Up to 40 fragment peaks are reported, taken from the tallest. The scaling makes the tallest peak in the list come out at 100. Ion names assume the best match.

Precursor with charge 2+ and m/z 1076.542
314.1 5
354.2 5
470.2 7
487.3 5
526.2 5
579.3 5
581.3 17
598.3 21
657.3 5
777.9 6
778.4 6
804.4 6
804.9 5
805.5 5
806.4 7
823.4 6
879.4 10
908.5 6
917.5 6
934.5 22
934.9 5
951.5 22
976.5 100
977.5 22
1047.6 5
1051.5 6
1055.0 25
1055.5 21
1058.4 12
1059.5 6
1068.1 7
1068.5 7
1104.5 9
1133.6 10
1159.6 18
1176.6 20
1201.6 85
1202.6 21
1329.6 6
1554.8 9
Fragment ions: 314.1 (a3), 470.2 (b4), 526.2 (y4), 581.3 (b5-NH3), 598.3 (b5), 778.4 (y14++), 806.4 (b7-NH3), 823.4 (b7), 879.4 (y7), 934.5 (b8-NH3), 951.5 (b8), 976.5 (y8), 977.5 (y8 isotope), 1047.6 (y9), 1104.5 (y10), 1159.6 (b11-NH3), 1176.6 (b11), 1201.6 (y11), 1202.6 (y11 isotope), 1329.6 (y12), 1554.8 (y14)
Possible sequences:
1) [Carbamyl]-KIGQQPQQPGAPPQQDYTK (75%)
2) K[Carbamyl]IGQQPQQPGAPPQQDYTK (5%)
3) another sequence or form (20%)
Source protein: Far upstream element-binding protein 2 (KHSRP, Q92945)
Residues: 628-646

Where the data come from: The origin of the sample is Homo sapiens. Digestion of the proteins employed trypsin. Measured on Orbitrap Fusion Lumos (HCD). Fragments were measured at unit resolution, so match them within 0.5 m/z.